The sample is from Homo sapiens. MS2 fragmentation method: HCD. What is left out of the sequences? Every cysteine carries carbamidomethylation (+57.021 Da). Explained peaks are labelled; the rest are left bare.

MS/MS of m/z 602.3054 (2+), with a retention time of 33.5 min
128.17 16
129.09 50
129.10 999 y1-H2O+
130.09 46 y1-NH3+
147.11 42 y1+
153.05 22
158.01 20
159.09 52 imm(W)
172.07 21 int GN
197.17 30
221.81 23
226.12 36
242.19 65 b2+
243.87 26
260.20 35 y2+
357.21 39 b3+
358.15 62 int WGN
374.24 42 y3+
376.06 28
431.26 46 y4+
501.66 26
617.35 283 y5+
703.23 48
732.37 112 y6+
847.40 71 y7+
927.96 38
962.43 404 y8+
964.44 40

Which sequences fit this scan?
LKDDDWGNIK (confident, 99%)

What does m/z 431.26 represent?
m/z 431.26 is assigned as y4+, that is, the last 4 residues (GNIK), charge 1+.

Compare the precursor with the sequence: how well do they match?
The m/z should be 602.3039 in theory, so the error is +2.6 ppm.